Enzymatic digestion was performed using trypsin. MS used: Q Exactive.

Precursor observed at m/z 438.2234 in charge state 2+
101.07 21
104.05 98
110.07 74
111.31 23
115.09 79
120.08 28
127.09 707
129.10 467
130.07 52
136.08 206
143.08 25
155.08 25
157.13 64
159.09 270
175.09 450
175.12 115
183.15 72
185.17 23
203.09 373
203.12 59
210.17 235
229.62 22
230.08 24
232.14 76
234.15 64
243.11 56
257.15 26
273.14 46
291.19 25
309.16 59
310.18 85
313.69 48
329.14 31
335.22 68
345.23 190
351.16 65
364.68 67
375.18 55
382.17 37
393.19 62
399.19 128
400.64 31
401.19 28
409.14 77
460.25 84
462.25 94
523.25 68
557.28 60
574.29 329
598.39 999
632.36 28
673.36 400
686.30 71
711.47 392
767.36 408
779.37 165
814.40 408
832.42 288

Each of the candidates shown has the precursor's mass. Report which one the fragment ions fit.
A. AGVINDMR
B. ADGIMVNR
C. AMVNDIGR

The answer is AMVNDIGR, option C. Ion types: b and y; matched: 1 for A, 2 for B and 7 for C.

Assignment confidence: 99%
Explained peaks: Imm-M (104.05), a2 (175.09), y1 (175.12), b2 (203.09), y2 (232.14), int. VND (329.14), y3 (345.23), y4 (460.25), y5 (574.29), y6 (673.36)